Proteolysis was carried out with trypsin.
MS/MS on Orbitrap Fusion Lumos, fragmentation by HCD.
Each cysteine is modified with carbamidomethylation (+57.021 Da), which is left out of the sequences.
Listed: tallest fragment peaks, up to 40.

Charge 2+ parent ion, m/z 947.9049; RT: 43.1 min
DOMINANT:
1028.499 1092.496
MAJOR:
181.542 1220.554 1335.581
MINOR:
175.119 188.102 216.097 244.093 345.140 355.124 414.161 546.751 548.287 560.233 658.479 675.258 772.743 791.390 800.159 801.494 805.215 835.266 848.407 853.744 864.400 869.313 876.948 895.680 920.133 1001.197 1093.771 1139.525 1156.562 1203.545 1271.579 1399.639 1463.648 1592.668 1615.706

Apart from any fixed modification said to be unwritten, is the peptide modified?
Yes, the peptide carries oxidation on M9.

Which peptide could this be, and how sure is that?
NTSEQDQPM[Oxidation]GGWEMIR (99%)

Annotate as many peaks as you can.
175.12,y1
188.10,a2
216.10,b2
244.09,QD internal
345.14,SEQ internal
414.16,b4-H2O
546.75,y9^2
548.29,y4
560.23,b5
675.26,b6
791.39,y6
848.41,y7
1028.50,y9-CH4SO
1092.50,y9
1156.56,y10-CH4SO
1220.55,y10
1271.58,y11-CH4SO
1335.58,y11
1399.64,y12-CH4SO
1463.65,y12
1615.71,y14-CH4SO

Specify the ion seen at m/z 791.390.
The ion at m/z 791.390 is y6, corresponding to the last 6 residues (GWEMIR), charge 1+.

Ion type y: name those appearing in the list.
y1, y4, y6, y7, y9, y10, y11 and y12.

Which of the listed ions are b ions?
b2, b5 and b6.

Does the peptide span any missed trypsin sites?
No missed cleavages.